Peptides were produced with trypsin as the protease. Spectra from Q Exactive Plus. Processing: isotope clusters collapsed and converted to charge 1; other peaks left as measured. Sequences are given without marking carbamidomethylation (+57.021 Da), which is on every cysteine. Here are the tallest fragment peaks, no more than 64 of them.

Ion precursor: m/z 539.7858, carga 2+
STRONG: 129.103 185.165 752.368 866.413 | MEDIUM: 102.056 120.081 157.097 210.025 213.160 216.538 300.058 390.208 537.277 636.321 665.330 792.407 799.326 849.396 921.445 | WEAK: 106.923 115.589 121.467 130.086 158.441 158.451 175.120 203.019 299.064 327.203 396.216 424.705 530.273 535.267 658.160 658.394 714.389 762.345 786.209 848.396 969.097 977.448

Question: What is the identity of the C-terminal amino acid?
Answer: R, arginine.

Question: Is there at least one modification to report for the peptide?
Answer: No, none.

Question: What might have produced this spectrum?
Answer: {"LVNSQFSQR": "secure, 99%"}

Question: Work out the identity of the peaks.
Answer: 120.081 immonium F, 175.120 y1, 185.165 a2, 213.160 b2, 327.203 b3, 390.208 y3, 424.705 y7-H2O 2+, 537.277 y4, 665.330 y5, 752.368 y6, 848.396 y7-H2O, 866.413 y7

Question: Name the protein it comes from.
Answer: Metalloprotease LoiP (loiP, P25894), residues 179 to 187.

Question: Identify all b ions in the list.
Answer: b2 and b3.